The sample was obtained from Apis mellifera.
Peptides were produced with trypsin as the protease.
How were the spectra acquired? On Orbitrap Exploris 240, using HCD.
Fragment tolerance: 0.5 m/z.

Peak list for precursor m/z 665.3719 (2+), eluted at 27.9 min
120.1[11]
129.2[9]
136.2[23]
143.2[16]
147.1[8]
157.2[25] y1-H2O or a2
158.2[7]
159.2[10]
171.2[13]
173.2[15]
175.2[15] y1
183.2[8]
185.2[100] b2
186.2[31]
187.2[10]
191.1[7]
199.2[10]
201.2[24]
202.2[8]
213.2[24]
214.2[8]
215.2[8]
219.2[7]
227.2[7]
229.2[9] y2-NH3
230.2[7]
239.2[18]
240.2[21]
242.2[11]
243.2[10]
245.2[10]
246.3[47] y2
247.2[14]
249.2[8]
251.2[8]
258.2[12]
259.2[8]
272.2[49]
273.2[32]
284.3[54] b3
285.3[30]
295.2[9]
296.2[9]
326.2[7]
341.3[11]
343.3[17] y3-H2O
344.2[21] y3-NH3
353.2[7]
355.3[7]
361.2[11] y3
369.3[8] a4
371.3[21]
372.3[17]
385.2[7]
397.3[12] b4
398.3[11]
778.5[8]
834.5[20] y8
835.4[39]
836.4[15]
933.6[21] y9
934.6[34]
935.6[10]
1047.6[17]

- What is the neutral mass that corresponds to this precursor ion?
  Applying (m/z − 1.00728) × 2 yields 1328.729 Da.

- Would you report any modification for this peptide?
  No.

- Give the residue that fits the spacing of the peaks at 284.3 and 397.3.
  It works out to 113.0, which fits leucine or isoleucine (L/I) (residue mass 113.1).

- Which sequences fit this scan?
  1) IAVIVGTVTDDAR 0.99